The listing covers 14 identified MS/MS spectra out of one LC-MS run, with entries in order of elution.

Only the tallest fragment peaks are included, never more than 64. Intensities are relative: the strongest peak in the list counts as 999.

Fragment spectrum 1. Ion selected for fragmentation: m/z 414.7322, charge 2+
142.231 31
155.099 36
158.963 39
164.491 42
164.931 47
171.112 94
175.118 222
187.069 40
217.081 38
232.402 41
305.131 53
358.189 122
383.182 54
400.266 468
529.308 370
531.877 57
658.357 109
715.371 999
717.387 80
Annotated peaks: y1 = 175.118 | y3 = 400.266 | y4 = 529.308 | y5 = 658.357 | y6 = 715.371 | y6^2 = 358.189 | b2 = 171.112 | internal GE = 187.069
Possible identities:
1. LGEEPKR	99%
Theoretical neutral mass: 827.4501 Da

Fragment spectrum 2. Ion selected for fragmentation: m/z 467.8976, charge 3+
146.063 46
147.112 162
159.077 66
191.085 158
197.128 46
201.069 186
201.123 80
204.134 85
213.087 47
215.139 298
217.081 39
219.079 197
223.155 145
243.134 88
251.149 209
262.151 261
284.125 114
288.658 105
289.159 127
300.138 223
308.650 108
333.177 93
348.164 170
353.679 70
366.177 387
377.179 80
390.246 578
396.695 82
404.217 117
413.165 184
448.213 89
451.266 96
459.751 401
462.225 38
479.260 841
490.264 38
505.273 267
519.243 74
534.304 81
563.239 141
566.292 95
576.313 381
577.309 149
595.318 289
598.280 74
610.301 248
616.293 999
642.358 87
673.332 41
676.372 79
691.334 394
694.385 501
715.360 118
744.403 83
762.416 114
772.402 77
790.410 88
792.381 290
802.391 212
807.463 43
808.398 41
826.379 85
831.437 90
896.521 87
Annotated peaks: y1 = 147.112 | y3 = 390.246 | y4 = 505.273 | y5 = 576.313 | y5^2 = 288.658 | y6 = 691.334 | y7 = 792.381 | y7^2 = 396.695 | b2 = 251.149 | b3 = 366.177 | b4 = 479.260 | b5 = 610.301 | b7 = 826.379 | y6-H2O = 673.332 | b3-H2O = 348.164 | a2 = 223.155 | a4 = 451.266
Possible identities:
1. HLDLMTDADSRK	99%
Theoretical neutral mass: 1400.6718 Da
Looks chimeric with: MSVPDAEGK (2+, m/z 467.22): y2 = 204.134 | b2 = 219.079 | y3 = 333.177 | y5 = 519.243 | y6 = 616.293 | y7 = 715.360 | y8 = 802.391

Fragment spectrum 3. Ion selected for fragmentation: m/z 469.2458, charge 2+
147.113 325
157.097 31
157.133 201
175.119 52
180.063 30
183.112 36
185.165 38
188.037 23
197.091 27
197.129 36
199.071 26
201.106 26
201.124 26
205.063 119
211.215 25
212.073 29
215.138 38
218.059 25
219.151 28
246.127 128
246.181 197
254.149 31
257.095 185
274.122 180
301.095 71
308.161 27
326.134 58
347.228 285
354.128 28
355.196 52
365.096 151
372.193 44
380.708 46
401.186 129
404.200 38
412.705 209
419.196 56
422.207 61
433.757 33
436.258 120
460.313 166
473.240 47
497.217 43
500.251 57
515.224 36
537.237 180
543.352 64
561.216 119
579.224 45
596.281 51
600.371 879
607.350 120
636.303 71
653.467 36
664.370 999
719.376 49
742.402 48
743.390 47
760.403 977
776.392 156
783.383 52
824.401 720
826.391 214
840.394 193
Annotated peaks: y1 = 147.113 | y2 = 246.181 | y3 = 347.228 | y4 = 460.313 | y5 = 607.350 | y6 = 664.370 | y7 = 824.401 | y7^2 = 412.705 | b2 = 274.122 | y5-CH4SO = 543.352 | y6-CH4SO = 600.371 | y7-CH4SO = 760.403 | y7-CH4SO^2 = 380.708 | a2 = 246.127 | internal C(cam)GM(ox) = 365.096 | internal GM(ox)LT = 419.196
Possible identities:
1. LC(cam)GM(ox)LTVK	99%
Theoretical neutral mass: 936.4773 Da

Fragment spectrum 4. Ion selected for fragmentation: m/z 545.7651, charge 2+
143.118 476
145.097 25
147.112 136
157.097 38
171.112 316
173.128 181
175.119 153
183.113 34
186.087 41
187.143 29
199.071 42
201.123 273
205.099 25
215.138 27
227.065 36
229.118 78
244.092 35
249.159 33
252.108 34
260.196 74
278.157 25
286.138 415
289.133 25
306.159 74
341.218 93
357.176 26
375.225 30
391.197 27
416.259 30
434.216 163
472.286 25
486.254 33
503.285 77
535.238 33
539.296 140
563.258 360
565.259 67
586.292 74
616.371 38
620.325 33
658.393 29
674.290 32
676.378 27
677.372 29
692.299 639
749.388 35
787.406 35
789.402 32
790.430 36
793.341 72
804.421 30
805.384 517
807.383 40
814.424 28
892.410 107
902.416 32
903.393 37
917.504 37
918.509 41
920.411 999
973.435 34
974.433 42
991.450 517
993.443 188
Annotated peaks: y1 = 175.119 | y2 = 306.159 | y3 = 434.216 | y4 = 563.258 | y5 = 692.299 | y6 = 805.384 | y7 = 920.411 | y8 = 991.450 | b2 = 171.112 | b3 = 286.138 | y2-NH3 = 289.133 | y5-H2O = 674.290 | y7-NH3 = 903.393 | y8-H2O = 973.435 | a2 = 143.118 | internal DL-CO = 201.123 | internal DL = 229.118 | y8-H2O isotope = 974.433
Possible identities:
1. VADLEEQMR	99%
Theoretical neutral mass: 1089.5125 Da

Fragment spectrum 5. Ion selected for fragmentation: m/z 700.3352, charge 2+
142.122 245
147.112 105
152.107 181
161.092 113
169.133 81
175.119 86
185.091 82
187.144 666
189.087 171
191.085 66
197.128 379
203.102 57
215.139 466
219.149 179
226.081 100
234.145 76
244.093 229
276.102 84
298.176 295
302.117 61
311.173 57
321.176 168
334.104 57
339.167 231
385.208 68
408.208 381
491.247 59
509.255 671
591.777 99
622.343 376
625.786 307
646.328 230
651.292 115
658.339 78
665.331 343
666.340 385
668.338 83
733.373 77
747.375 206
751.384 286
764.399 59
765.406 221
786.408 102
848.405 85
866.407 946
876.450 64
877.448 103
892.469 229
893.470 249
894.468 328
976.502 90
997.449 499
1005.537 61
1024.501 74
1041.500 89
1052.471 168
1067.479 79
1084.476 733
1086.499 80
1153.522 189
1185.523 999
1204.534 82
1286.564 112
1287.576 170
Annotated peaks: y1 = 147.112 | y2 = 234.145 | y3 = 321.176 | y4 = 408.208 | y5 = 509.255 | y6 = 622.343 | y7 = 751.384 | y8 = 866.407 | y9 = 997.449 | y10 = 1084.476 | y11 = 1185.523 | y12 = 1286.564 | b2 = 215.139 | y5-H2O = 491.247 | y7-H2O = 733.373 | y8-H2O = 848.405 | b2-H2O = 197.128 | b3-H2O = 298.176 | b4-H2O = 385.208 | a2 = 187.144 | internal TS-CO = 161.092 | internal TT-H2O = 185.091 | internal TS = 189.087 | internal TT = 203.102 | internal SMD = 334.104 | y12 isotope = 1287.576
Possible identities:
1. LTTSMDEITSSSK	99%
Theoretical neutral mass: 1398.6548 Da

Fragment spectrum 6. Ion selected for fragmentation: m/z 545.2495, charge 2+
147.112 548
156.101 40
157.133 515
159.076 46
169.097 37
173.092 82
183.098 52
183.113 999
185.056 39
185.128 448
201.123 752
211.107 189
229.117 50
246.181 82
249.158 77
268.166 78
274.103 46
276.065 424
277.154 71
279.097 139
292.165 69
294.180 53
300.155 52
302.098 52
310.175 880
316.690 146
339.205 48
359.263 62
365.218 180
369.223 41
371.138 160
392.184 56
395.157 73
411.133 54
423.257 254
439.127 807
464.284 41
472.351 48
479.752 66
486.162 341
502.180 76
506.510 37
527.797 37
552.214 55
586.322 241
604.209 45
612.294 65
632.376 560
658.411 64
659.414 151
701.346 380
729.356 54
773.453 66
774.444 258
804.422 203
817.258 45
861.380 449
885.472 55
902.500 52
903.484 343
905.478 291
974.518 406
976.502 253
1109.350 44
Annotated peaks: y1 = 147.112 | y2 = 310.175 | y3 = 423.257 | y4 = 586.322 | y5 = 701.346 | y6 = 861.380 | b2 = 229.117 | y2-H2O = 292.165 | b2-H2O = 211.107 | b3-H2O = 371.138 | b4-H2O = 486.162 | a2 = 201.123 | internal DYI = 392.184 | internal C(cam)DY = 439.127 | internal C(cam)DYI = 552.214
Possible identities:
1. EVC(cam)DYIYK	99%
Theoretical neutral mass: 1088.4848 Da

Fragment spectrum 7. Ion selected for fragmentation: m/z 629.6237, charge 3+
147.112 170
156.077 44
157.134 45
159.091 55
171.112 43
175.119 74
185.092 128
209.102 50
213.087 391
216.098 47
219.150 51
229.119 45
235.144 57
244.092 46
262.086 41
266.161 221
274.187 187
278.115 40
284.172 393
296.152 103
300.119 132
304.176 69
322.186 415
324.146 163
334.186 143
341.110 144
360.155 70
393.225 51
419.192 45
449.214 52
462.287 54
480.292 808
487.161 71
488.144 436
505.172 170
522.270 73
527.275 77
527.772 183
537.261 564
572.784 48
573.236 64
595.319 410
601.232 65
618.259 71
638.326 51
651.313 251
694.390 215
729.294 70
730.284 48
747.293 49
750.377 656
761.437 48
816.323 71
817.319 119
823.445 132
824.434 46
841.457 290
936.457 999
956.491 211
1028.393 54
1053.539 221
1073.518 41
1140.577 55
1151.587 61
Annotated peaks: y1 = 147.112 | y2 = 284.172 | y4 = 480.292 | y5 = 595.319 | y6 = 694.390 | y7 = 841.457 | y8 = 956.491 | y9 = 1053.539 | y9^2 = 527.275 | y10 = 1140.577 | b2 = 244.092 | b4 = 505.172 | b5 = 618.259 | b6 = 747.293 | y2-H2O = 266.161 | y7-H2O = 823.445 | y7-NH3 = 824.434 | b3-NH3 = 341.110 | b4-H2O = 487.161 | b4-NH3 = 488.144 | b5-NH3 = 601.232 | b6-H2O = 729.294 | b6-NH3 = 730.284 | b7-H2O = 816.323 | b7-NH3 = 817.319 | b9-H2O = 1028.393 | a2 = 216.098 | internal SP = 185.092 | internal PD = 213.087 | internal NM(ox) = 262.086 | internal SPD = 300.119 | internal PVH = 334.186 | internal PDF = 360.155 | internal DPVH = 449.214
Possible identities:
1. QDNM(ox)IESPDFVDPVHK	99%
Theoretical neutral mass: 1885.8516 Da

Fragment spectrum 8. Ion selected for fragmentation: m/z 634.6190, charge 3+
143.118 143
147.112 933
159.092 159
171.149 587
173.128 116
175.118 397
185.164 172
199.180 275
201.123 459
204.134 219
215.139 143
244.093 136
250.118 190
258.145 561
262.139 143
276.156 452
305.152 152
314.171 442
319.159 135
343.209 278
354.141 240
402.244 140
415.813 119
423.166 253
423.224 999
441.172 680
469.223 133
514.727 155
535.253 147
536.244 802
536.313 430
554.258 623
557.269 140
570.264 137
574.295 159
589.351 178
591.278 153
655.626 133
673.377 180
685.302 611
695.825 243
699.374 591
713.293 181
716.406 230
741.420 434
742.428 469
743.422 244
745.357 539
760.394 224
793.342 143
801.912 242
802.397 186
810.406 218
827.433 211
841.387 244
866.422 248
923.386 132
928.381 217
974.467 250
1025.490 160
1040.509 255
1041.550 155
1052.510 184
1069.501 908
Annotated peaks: y1 = 147.112 | y2 = 276.156 | y3 = 423.224 | y4 = 536.313 | y5 = 699.374 | y6 = 827.433 | y7 = 974.467 | b3 = 354.141 | b4 = 441.172 | b5 = 554.258 | b6 = 685.302 | b8 = 928.381 | y2-H2O = 258.145 | y6-NH3 = 810.406 | y8-CH4SO = 1025.490 | b4-H2O = 423.166 | b5-H2O = 536.244 | internal SI-CO = 173.128 | internal SI = 201.123 | internal QD = 244.093 | internal HSIM = 469.223
Possible identities:
1. TDHSIMQDM(ox)QYIFEK	99%
Theoretical neutral mass: 1900.8335 Da

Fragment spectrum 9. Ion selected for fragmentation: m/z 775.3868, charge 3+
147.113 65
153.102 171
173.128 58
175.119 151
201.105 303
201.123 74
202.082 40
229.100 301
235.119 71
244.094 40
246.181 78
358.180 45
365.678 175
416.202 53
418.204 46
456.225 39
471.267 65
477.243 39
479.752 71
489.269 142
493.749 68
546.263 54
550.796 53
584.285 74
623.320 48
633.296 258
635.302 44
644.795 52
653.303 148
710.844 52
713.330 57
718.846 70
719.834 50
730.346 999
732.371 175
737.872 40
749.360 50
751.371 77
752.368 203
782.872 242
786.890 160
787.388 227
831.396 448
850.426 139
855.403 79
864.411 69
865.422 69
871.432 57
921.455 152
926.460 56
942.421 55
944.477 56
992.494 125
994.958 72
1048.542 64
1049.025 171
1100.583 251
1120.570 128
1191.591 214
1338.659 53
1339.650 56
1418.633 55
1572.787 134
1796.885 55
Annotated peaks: y1 = 147.113 | y2 = 246.181 | y5 = 489.269 | y7 = 751.371 | y8 = 850.426 | y9 = 921.455 | y11 = 1120.570 | y12 = 1191.591 | y13 = 1338.659 | y15 = 1572.787 | y15^2 = 786.890 | y20^2 = 1048.542 | b2 = 229.100 | b4 = 456.225 | b5 = 584.285 | b7 = 752.368 | b9^2 = 493.749 | b14^2 = 737.872 | b15^2 = 787.388 | y18-NH3^2 = 926.460 | a2 = 201.105 | internal GGE = 244.094
Possible identities:
1. PMINQPAPHFAAQAVFDGGEVK	99%
Theoretical neutral mass: 2323.1419 Da

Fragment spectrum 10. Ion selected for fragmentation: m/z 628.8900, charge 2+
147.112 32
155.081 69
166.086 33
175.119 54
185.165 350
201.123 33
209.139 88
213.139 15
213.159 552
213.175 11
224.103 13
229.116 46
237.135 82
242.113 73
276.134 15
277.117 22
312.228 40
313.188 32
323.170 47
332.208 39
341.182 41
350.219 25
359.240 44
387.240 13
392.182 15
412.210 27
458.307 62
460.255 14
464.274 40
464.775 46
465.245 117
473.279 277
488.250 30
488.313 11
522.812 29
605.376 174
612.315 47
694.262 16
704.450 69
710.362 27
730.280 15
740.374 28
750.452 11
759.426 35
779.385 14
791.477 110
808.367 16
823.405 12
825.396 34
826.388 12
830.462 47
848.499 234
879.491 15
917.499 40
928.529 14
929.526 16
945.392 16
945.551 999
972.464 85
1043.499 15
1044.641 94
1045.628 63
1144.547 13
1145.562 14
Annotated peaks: y1 = 175.119 | y3 = 359.240 | y4 = 458.307 | y5 = 605.376 | y6 = 704.450 | y7 = 791.477 | y8 = 848.499 | y9 = 945.551 | y9^2 = 473.279 | y10^2 = 522.812 | b2 = 213.159 | b3 = 312.228 | y7-H2O^2 = 387.240 | y9-NH3 = 928.529 | y9-H2O^2 = 464.274 | a2 = 185.165 | internal PG = 155.081 | internal PGS-H2O = 224.103 | internal PGS = 242.113 | internal VPGS = 341.182 | internal PGSVF = 488.250 | y9-H2O^2 isotope = 464.775 | y9-NH3 isotope = 929.526
Possible identities:
1. LVVPGSVFVAIR	99%
Theoretical neutral mass: 1255.7652 Da

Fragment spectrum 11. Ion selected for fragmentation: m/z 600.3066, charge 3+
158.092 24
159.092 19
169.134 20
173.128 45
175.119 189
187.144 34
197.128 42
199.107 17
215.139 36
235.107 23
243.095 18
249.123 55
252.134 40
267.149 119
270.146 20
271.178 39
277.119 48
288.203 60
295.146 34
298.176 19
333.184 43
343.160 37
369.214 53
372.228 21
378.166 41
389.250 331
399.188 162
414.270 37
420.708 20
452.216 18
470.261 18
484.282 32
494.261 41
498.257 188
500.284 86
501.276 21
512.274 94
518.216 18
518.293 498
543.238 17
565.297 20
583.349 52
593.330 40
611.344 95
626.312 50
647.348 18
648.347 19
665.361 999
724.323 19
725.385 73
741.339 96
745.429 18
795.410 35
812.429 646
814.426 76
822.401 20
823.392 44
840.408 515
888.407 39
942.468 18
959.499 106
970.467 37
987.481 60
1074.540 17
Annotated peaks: y1 = 175.119 | y2 = 288.203 | y3 = 389.250 | y4 = 518.293 | y5 = 665.361 | y5^2 = 333.184 | y6 = 812.429 | y7 = 959.499 | y8 = 1074.540 | b2 = 197.128 | b3 = 298.176 | b4 = 369.214 | b5 = 498.257 | b6 = 611.344 | b7 = 725.385 | b8 = 840.408 | b9 = 987.481 | y1-NH3 = 158.092 | y2-NH3 = 271.178 | y3-NH3 = 372.228 | y4-H2O = 500.284 | y5-H2O = 647.348 | y6-NH3 = 795.410 | y7-NH3 = 942.468 | b6-H2O = 593.330 | b8-H2O = 822.401 | b8-NH3 = 823.392 | a2 = 169.134 | a5 = 470.261 | a6 = 583.349 | internal TI-CO = 187.144 | internal PT = 199.107 | internal TI = 215.139 | internal FE-CO = 249.123 | internal PTA-H2O = 252.134 | internal FF-CO = 267.149 | internal PTA = 270.146 | internal FE = 277.119 | internal FF = 295.146 | internal LND = 343.160 | internal FET = 378.166 | internal PTAE = 399.188 | internal PTAEL = 512.274 | internal PTAELN = 626.312
Possible identities:
1. VPTAELNDFFFETIR	98%
Theoretical neutral mass: 1797.8938 Da

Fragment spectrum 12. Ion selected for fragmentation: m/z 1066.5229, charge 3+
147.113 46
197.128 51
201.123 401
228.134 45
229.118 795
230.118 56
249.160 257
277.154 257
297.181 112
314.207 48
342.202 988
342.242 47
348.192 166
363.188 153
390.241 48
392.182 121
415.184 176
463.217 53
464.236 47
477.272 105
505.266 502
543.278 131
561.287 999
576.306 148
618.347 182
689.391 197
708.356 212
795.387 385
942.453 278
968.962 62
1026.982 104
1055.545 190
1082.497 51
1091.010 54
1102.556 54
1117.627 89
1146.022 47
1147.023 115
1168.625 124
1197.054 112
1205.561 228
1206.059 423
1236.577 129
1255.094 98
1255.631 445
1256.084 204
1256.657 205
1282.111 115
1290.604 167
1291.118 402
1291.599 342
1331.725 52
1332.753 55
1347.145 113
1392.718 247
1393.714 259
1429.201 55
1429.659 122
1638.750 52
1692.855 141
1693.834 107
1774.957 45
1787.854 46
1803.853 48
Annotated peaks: y1 = 147.113 | y3 = 363.188 | y4 = 464.236 | y5 = 561.287 | y6 = 708.356 | y7 = 795.387 | y8 = 942.453 | y9 = 1055.545 | y10 = 1168.625 | y12 = 1392.718 | y15 = 1692.855 | y17^2 = 968.962 | y19^2 = 1091.010 | y21^2 = 1205.561 | y22^2 = 1255.094 | y23^2 = 1290.604 | y24^2 = 1347.145 | b2 = 229.118 | b3 = 342.202 | b4 = 505.266 | b5 = 618.347 | b6 = 689.391 | y5-H2O = 543.278 | y8-NH3^2 = 463.217 | y10-NH3^2 = 576.306 | y19-NH3^2 = 1082.497 | y20-H2O^2 = 1146.022 | y21-NH3^2 = 1197.054 | y23-NH3^2 = 1282.111 | b16-H2O = 1787.854 | a2 = 201.123 | a3 = 314.207 | a4 = 477.272 | internal IY-CO = 249.160 | internal IY = 277.154 | internal YIA = 348.192 | internal LIY = 390.241 | internal PTTD = 415.184 | y21^2 isotope = 1206.059 | y12 isotope = 1393.714
Possible identities:
1. DLIYIAVTQEDEDSNVHSLLFSFPTTDK	99%
Theoretical neutral mass: 3196.5452 Da

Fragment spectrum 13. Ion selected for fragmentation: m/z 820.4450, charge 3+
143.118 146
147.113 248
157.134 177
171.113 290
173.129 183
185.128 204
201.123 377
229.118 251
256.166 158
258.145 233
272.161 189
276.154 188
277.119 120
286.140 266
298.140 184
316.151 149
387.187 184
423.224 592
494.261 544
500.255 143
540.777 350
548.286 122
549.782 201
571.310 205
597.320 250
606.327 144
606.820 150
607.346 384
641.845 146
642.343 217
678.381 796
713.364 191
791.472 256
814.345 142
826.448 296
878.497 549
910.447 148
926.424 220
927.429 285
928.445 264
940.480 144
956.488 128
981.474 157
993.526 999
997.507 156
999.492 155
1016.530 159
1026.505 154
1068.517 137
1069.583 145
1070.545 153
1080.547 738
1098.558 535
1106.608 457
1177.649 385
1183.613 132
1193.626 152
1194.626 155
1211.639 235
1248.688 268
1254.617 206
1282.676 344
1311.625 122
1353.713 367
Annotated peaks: y1 = 147.113 | y2 = 276.154 | y3 = 423.224 | y4 = 494.261 | y5 = 607.346 | y6 = 678.381 | y7 = 791.472 | y8 = 878.497 | y9 = 993.526 | y10 = 1106.608 | y11 = 1177.649 | y12 = 1248.688 | b2 = 171.113 | b6 = 713.364 | b7 = 826.448 | b8 = 940.480 | b9 = 997.507 | b10 = 1098.558 | b10^2 = 549.782 | b11 = 1211.639 | b11^2 = 606.327 | b12 = 1282.676 | b12^2 = 641.845 | b13 = 1353.713 | y2-H2O = 258.145 | b10-H2O = 1080.547 | b10-H2O^2 = 540.777 | b11-H2O = 1193.626 | b11-NH3 = 1194.626 | b11-H2O^2 = 597.320 | a2 = 143.118 | internal AL-CO = 157.134 | internal SL-CO = 173.129 | internal AL = 185.128 | internal SL = 201.123 | internal LD = 229.118 | internal LAA = 256.166 | internal GTL = 272.161 | internal FE = 277.119 | internal LDS-H2O = 298.140 | internal LDS = 316.151 | internal ALDS = 387.187 | b12^2 isotope = 642.343
Possible identities:
1. VALYEHLNGTLAALDSLALAFEK	99%
Theoretical neutral mass: 2458.3108 Da

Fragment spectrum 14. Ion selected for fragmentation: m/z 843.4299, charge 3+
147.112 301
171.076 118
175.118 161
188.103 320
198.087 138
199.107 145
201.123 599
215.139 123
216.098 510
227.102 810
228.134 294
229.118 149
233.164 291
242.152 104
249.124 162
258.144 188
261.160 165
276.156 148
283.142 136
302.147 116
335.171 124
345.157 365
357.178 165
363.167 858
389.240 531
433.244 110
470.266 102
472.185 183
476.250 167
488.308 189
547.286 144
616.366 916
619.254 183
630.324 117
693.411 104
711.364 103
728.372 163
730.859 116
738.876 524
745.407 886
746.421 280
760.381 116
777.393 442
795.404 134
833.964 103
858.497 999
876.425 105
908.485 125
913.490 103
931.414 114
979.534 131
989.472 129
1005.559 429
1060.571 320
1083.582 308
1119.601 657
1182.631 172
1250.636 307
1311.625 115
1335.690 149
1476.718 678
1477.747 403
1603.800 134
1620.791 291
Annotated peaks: y1 = 147.112 | y2 = 276.156 | y3 = 389.240 | y4 = 488.308 | y6 = 616.366 | y7 = 745.407 | y8 = 858.497 | y9 = 1005.559 | y10 = 1119.601 | y11 = 1250.636 | y13^2 = 738.876 | y15 = 1620.791 | b2 = 216.098 | b3 = 363.167 | b4 = 476.250 | b5 = 547.286 | b7 = 795.404 | b8 = 908.485 | y2-H2O = 258.144 | y7-NH3 = 728.372 | b2-H2O = 198.087 | b3-H2O = 345.157 | b6-H2O = 630.324 | b7-H2O = 777.393 | a2 = 188.103 | a3 = 335.171 | internal PE-CO = 199.107 | internal PE = 227.102 | internal GAV = 228.134 | internal FI-CO = 233.164 | internal TF = 249.124 | internal FI = 261.160 | internal EGAV = 357.178 | internal TFIA = 433.244 | internal PEMN = 472.185 | internal PEMNF = 619.254
Possible identities:
1. NTFIATFIGSPEMNFLEGAVLEK	99%
Theoretical neutral mass: 2527.2669 Da

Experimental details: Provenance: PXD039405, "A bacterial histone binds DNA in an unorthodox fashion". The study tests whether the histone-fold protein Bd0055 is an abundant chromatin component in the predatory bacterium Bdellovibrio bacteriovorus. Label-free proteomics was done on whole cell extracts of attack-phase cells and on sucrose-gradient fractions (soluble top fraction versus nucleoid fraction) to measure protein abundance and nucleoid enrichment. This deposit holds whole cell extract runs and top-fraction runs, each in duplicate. Experimental condition: organism: Bdellovibrio bacteriovorus; material: cells; extract: whole cell extract; method: Q Exactive, HCD, 120 min gradient. enzyme=trypsin. MS2 fragmentation method: HCD.